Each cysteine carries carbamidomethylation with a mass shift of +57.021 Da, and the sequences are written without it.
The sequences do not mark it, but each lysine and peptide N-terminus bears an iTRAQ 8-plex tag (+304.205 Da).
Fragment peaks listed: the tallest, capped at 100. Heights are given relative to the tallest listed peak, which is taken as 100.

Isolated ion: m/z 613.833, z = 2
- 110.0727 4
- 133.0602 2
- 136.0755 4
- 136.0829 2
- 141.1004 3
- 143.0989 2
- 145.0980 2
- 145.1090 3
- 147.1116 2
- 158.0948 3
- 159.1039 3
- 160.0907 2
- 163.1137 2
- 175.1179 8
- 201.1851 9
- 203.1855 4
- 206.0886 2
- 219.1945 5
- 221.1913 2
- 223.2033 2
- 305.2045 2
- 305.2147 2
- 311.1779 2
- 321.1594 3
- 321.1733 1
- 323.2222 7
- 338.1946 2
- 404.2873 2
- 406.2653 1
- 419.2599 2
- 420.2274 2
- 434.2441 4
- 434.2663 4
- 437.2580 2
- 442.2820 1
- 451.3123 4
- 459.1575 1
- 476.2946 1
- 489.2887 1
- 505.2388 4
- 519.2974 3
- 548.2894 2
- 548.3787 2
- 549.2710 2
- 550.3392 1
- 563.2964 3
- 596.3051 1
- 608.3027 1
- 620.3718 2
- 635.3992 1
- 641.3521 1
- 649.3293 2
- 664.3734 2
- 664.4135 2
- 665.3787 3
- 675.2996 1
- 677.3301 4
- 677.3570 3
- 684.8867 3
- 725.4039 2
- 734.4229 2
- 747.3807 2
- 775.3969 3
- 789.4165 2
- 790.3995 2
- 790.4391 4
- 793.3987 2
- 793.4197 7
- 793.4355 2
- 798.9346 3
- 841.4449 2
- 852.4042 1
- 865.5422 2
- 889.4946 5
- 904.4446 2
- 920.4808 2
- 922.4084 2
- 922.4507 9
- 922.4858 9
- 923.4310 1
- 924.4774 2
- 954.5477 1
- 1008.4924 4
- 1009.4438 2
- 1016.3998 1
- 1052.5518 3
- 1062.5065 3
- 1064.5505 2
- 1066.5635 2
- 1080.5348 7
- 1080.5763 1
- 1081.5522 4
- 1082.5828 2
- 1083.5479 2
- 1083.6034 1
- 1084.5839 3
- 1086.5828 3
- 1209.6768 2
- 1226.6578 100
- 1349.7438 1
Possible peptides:
  EEGGIVYR [99%]
PTMs: only the fixed ones; Calculated mass: 1225.6610 Da; Intensity explained: 16%; Bond coverage: 6 of 7; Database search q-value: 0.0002; Measured neutral mass: 1225.651 Da; Residues the ladder does not order: none
Fragment ions: 175.12 y1, 793.42 y7, 889.49 b6, 790.44 b5, 677.33 b4, 136.08 imm Y, 775.40 y7-H2O, 321.16 y2-NH3, 158.09 y1-NH3, 563.30 b2, 1052.55 b7, 420.23 y3-NH3, 664.37 y6, 437.26 y3, 305.21 cleaved tag, 406.27 a1, 550.34 y4

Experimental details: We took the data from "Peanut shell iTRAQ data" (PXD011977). Sample: Arachis hypogaea. Experimental condition: run type: fraction series; material: shell; extract: high-pH reversed-phase peptide fraction; itraq channels: mixed treatment conditions. Protein digestion was performed with trypsin. Which instrument? TripleTOF 5600.